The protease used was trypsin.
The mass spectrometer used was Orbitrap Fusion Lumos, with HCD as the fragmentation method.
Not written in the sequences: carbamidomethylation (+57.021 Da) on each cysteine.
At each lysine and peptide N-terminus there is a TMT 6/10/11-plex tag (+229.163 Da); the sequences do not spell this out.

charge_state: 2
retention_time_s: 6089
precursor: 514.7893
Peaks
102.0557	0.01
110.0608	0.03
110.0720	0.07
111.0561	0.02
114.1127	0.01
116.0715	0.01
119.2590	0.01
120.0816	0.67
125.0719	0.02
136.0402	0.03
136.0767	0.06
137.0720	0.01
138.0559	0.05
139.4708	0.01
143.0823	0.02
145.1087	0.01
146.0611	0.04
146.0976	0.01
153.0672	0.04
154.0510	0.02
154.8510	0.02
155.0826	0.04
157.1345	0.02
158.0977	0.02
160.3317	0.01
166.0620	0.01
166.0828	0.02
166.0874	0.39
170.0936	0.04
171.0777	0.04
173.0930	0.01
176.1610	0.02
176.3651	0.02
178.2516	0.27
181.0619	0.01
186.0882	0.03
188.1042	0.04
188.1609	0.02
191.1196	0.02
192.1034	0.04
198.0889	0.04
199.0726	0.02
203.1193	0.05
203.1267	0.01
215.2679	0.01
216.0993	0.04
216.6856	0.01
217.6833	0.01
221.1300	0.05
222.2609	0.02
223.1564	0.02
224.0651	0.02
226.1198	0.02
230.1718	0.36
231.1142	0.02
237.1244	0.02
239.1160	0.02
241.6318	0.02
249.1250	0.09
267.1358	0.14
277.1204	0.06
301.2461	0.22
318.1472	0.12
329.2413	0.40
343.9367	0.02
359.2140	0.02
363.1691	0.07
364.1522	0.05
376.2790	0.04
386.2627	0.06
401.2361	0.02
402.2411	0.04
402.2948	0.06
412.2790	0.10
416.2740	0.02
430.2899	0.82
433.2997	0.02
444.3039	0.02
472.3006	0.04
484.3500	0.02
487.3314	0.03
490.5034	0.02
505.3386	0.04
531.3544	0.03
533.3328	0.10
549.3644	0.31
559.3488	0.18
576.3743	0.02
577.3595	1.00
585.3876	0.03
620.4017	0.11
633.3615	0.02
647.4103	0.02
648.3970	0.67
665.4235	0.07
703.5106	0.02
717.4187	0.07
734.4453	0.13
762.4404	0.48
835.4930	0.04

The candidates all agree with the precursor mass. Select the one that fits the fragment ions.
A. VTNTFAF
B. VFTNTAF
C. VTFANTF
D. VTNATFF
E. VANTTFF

Answer: C
b and y ions matched in the spectrum: 4 for A, 4 for B, 7 for C, 3 for D and 2 for E.

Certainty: firm, 98%
Labelled peaks:
120.08 immonium F
166.09 y1
186.09 AN internal
188.10 NT-CO internal
198.09 NT-H2O internal
216.10 NT internal
230.17 whole tag
249.13 y2-H2O
267.14 y2
301.25 a1
329.24 b1
363.17 y3-H2O
364.15 y3-NH3
402.29 a2
412.28 b2-H2O
430.29 b2
549.36 a3
559.35 b3-H2O
577.36 b3
620.40 a4
648.40 b4
734.45 a5
762.44 b5